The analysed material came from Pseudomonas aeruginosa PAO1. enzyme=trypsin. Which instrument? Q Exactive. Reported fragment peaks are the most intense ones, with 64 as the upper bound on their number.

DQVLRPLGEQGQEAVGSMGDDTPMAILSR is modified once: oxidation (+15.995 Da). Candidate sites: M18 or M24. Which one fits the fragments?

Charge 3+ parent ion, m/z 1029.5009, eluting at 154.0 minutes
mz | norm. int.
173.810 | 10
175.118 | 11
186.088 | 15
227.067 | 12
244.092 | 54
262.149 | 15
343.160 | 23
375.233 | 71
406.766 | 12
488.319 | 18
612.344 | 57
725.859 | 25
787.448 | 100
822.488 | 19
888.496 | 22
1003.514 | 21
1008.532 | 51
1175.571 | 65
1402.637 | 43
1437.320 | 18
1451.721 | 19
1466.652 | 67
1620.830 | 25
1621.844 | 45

The peptide is DQVLRPLGEQGQEAVGSM(ox)GDDTPMAILSR, with the modification on M18. Ion evidence (y7 at 787.448, y8 at 888.496 and y11 at 1175.571) fits M18, not M24.

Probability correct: 99%
Peak annotations: 175.12 (y1) | 186.09 (internal QG) | 227.07 (b2-NH3) | 244.09 (b2) | 262.15 (y2) | 343.16 (b3) | 375.23 (y3) | 488.32 (y4) | 612.34 (b5) | 725.86 (b13++) | 787.45 (y7) | 822.49 (b7) | 888.50 (y8) | 1003.51 (y9) | 1008.53 (b9) | 1175.57 (y11) | 1466.65 (y14) | 1620.83 (b15) | 1621.84 (b15 13C)